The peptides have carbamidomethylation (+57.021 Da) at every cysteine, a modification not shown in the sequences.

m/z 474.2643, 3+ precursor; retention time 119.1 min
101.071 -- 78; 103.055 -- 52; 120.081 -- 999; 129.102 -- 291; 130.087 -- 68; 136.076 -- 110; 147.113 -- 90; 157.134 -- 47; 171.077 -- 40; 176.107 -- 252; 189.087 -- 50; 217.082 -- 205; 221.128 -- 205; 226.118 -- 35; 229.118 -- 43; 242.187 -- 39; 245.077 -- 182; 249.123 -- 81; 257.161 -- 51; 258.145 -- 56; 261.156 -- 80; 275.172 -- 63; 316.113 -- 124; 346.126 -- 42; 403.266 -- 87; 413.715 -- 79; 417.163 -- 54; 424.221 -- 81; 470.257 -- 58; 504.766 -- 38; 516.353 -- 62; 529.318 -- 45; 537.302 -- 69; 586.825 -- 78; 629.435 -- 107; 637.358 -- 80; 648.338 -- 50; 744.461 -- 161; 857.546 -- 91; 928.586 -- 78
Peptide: FTDEALDILKQK
Conf.: fairly high
Elemental formula: C64H105N15O21
Error: +7.1 ppm
Share of listed intensity explained: 78%
Backbone bonds with an ion: 11 of 11
Source protein: Bifunctional purine biosynthesis protein PurH (purH, P67543)
Location: 315-326
Taxon: Staphylococcus aureus
Neutral mass: 1419.771 Da
Fragment ions: [(120.081, "imm(F)"), (129.102, "y1-H2O"), (217.082, "internal TD"), (221.128, "a2"), (245.077, "internal DE"), (744.461, "y6"), (316.113, "internal DEA"), (629.435, "y5"), (857.546, "y7"), (147.113, "y1"), (403.266, "y3"), (249.123, "b2"), (637.358, "y11++"), (586.825, "y10++"), (928.586, "y8"), (101.071, "imm(Q)"), (130.087, "y1-NH3"), (275.172, "y2"), (516.353, "y4"), (258.145, "y2-NH3"), (417.163, "internal TDEA"), (257.161, "y2-H2O"), (189.087, "internal TD-CO"), (529.318, "y9++"), (229.118, "internal LD"), (346.126, "internal TDE"), (242.187, "internal LK")]

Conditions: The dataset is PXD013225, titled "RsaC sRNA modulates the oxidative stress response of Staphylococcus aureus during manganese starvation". Species of origin: Staphylococcus aureus. Sample conditions: material: cytoplasmic proteins; method: label-free nanoLC-MS/MS. The sample was digested using trypsin.